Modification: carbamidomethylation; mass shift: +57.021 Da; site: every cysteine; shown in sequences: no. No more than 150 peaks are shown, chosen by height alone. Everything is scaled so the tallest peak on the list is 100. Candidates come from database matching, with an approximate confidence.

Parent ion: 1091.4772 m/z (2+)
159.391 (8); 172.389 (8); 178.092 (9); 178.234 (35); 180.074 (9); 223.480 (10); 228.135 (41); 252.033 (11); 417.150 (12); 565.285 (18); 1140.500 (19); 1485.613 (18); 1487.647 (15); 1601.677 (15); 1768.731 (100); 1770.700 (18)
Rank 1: VQWPADTEDCGQVMFGWR - 0.90
Modified residues: only the fixed ones; Calculated monoisotopic mass: 2180.9408 Da; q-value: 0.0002; Organism: Trichoplusia ni
What each peak is: b2 (228.135), y4 (565.285), y9 (1140.500), y12 (1485.613), y15 (1768.731)

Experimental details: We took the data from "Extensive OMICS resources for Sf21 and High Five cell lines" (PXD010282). The study's record names Spodoptera frugiperda and Trichoplusia ni. Sample details: strain: High Five; material: cells; extract: tryptic peptides, high pH reversed-phase prefractionated; method: MaxQuant Andromeda peak list, HCD FTMS. Digested with trypsin. Processing: isotope clusters collapsed and converted to charge 1; other peaks left as measured.